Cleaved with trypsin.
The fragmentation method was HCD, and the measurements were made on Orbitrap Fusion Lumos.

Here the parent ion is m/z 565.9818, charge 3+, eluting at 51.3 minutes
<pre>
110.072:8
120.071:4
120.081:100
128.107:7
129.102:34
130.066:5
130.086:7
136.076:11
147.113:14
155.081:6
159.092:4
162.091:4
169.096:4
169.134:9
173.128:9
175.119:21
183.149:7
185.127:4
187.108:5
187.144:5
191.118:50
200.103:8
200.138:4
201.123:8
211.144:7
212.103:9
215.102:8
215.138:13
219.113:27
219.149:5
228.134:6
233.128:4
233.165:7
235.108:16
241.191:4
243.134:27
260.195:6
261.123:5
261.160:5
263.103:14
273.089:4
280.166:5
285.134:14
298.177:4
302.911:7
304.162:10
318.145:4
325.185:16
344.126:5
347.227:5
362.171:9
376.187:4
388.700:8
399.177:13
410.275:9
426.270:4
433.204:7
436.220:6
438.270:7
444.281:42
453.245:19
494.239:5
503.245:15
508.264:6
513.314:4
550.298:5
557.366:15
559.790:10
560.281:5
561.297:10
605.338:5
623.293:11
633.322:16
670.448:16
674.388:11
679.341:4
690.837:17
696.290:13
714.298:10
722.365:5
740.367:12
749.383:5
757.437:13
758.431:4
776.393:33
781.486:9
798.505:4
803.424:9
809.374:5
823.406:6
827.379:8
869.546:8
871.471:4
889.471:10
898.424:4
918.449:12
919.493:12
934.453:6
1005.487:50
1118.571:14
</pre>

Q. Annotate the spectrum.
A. {"147.113": "y1", "260.195": "y2", "347.227": "y3", "444.281": "y4", "557.366": "y5", "670.448": "y6", "798.505": "y7", "869.546": "y8", "285.134": "b2", "399.177": "b3", "714.298": "b6", "827.379": "b7", "898.424": "b8", "129.102": "y1-H2O", "130.086": "y1-NH3", "426.270": "y4-H2O", "781.486": "y7-NH3", "696.290": "b6-H2O", "809.374": "b7-H2O", "280.166": "int. LPS-H2O", "298.177": "int. LPS", "110.072": "imm H", "120.081": "imm F"}

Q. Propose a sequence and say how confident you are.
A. FHNPMSIAQILPSLK
Confidence: almost certain, 99%

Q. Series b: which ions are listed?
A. b2, b3, b6, b7 and b8.

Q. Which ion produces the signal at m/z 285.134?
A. The peak at m/z 285.134 belongs to b2, i.e. the first 2 residues (FH), charge 1+.

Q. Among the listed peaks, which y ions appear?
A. y1, y2, y3, y4, y5, y6, y7 and y8.

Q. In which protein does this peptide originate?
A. Cobalamin binding intrinsic factor (CBLIF, P27352), residues 262 to 276.